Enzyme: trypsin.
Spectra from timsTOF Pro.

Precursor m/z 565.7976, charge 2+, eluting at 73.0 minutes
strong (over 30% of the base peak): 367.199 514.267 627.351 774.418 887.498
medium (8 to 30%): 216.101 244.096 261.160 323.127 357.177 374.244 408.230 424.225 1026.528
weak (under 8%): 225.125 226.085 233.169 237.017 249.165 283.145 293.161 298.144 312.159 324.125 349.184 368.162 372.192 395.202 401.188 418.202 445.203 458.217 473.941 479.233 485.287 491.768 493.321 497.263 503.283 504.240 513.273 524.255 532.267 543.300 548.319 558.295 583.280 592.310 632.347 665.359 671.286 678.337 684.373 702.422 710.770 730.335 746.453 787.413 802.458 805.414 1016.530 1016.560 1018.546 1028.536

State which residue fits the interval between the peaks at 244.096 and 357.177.
Taking the difference yields 113.081, in agreement with leucine or isoleucine (L/I), residue mass 113.084.

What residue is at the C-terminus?
Residue: lysine (K).

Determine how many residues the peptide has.
Number of residues: 9.

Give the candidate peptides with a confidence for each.
NELFLFYGK [confident]

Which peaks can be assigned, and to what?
{"367.199": "y3+", "514.267": "y4+", "627.351": "y5+", "774.418": "y6+", "887.498": "y7+", "244.096": "b2+", "357.177": "b3+", "504.240": "b4+", "226.085": "b2-H2O+", "216.101": "a2+", "261.160": "LF internal", "368.162": "FYG internal", "374.244": "LFL internal", "408.230": "FLF internal", "424.225": "LFY internal"}